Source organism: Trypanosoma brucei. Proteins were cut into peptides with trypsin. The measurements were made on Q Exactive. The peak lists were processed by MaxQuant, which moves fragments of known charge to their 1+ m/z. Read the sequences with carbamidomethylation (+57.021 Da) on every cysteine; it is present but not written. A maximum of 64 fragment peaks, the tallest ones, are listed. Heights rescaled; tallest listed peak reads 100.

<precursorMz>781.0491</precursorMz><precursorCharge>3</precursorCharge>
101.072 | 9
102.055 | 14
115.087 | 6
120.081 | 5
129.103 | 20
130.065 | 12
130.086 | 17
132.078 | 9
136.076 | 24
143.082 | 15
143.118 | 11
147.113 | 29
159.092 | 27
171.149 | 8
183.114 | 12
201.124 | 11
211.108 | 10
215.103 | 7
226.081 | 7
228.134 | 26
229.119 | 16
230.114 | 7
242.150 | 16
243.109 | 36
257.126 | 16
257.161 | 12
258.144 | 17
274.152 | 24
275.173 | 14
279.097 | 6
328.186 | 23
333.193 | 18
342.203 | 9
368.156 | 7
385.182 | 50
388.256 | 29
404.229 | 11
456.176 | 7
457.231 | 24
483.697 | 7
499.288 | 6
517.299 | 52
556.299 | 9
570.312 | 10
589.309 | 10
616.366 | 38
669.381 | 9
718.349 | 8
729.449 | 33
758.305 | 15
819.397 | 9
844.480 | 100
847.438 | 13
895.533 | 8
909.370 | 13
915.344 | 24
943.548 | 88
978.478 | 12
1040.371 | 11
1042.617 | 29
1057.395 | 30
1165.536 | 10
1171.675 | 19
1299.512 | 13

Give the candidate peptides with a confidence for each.
AANQPEDNCGIEVVDLVELQK, probability 99%

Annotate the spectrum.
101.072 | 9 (imm(Q))
102.055 | 14 (imm(E))
115.087 | 6 (a2)
120.081 | 5 (unassigned)
129.103 | 20 (y1-H2O)
130.065 | 12 (unassigned)
130.086 | 17 (y1-NH3)
132.078 | 9 (unassigned)
136.076 | 24 (unassigned)
143.082 | 15 (b2)
143.118 | 11 (unassigned)
147.113 | 29 (y1)
159.092 | 27 (unassigned)
171.149 | 8 (unassigned)
183.114 | 12 (unassigned)
201.124 | 11 (int EV-CO)
211.108 | 10 (int EV-H2O)
215.103 | 7 (int VD)
226.081 | 7 (unassigned)
228.134 | 26 (unassigned)
229.119 | 16 (int EV)
230.114 | 7 (unassigned)
242.150 | 16 (int LQ)
243.109 | 36 (int NQ)
257.126 | 16 (b3)
257.161 | 12 (y2-H2O)
258.144 | 17 (y2-NH3)
274.152 | 24 (unassigned)
275.173 | 14 (y2)
279.097 | 6 (unassigned)
328.186 | 23 (int EVV)
333.193 | 18 (unassigned)
342.203 | 9 (int IEV)
368.156 | 7 (b4-NH3)
385.182 | 50 (b4)
388.256 | 29 (y3)
404.229 | 11 (unassigned)
456.176 | 7 (int PEDN)
457.231 | 24 (int DLVE)
483.697 | 7 (unassigned)
499.288 | 6 (y4-H2O)
517.299 | 52 (y4)
556.299 | 9 (unassigned)
570.312 | 10 (unassigned)
589.309 | 10 (unassigned)
616.366 | 38 (y5)
669.381 | 9 (unassigned)
718.349 | 8 (unassigned)
729.449 | 33 (y6)
758.305 | 15 (unassigned)
819.397 | 9 (unassigned)
844.480 | 100 (y7)
847.438 | 13 (unassigned)
895.533 | 8 (unassigned)
909.370 | 13 (unassigned)
915.344 | 24 (unassigned)
943.548 | 88 (y8)
978.478 | 12 (unassigned)
1040.371 | 11 (b10-NH3)
1042.617 | 29 (y9)
1057.395 | 30 (b10)
1165.536 | 10 (unassigned)
1171.675 | 19 (y10)
1299.512 | 13 (b12)

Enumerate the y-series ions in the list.
y1, y2, y3, y4, y5, y6, y7, y8, y9 and y10.

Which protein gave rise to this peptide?
Amidinotransferase (Tb04.2L9.440, Q581V1), residues 131 to 151.

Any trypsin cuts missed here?
The peptide contains none.